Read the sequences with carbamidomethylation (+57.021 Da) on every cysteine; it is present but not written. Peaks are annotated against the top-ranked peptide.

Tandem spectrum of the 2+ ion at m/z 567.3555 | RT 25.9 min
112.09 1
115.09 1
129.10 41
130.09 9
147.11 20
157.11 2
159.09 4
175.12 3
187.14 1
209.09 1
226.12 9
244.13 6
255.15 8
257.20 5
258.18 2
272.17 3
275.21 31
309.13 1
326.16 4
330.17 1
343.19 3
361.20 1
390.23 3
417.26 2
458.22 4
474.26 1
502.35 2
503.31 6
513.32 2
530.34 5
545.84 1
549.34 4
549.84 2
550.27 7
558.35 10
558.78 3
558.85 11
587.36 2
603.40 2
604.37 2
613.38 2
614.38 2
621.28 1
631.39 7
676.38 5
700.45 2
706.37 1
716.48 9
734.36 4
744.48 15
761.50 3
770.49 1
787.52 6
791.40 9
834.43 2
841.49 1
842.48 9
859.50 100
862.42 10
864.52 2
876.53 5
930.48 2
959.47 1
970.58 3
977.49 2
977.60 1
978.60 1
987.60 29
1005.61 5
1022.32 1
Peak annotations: [(112.09, "imm(R-NH3)"), (129.10, "y1-H2O"), (130.09, "y1-NH3"), (147.11, "y1"), (244.13, "internal DK"), (257.20, "y2-H2O"), (258.18, "y2-NH3"), (275.21, "y2"), (330.17, "internal TLD"), (390.23, "y3"), (417.26, "b3"), (502.35, "a4"), (513.32, "b4-NH3"), (530.34, "b4"), (558.35, "precursor-H2O^2"), (558.85, "precursor-H2O^2 iso1"), (603.40, "a5"), (604.37, "y5"), (613.38, "b5-H2O"), (631.39, "b5"), (716.48, "a6"), (744.48, "b6"), (841.49, "b7-H2O"), (842.48, "b7-NH3"), (859.50, "b7"), (864.52, "y7"), (970.58, "b8-NH3"), (977.60, "y8"), (978.60, "y8 iso1"), (987.60, "b8")]
Putative peptide: RLFLTLDKK - 99%
Mods: none; Theoretical neutral mass: 1132.6968 Da; Precursor error: -0.3 ppm; Protein match: Uncharacterized protein (Fjoh_3246, A5FEV3); Position in protein: 294-302; Protein's organism: Flavobacterium johnsoniae; Observed mass: 1132.696 Da; Order not fixed by the main ion series: none

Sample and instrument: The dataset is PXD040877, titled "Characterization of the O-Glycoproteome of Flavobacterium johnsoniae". The sample was obtained from Flavobacterium johnsoniae UW101. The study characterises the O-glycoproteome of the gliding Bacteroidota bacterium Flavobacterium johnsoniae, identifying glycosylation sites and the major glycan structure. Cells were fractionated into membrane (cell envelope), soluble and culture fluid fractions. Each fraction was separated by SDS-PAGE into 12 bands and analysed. Sample conditions: strain: UW101; extract: SDS-PAGE gel bands, trypsin digest. Digestion enzyme: trypsin. The mass spectrometer used for acquisition was Orbitrap Fusion Lumos.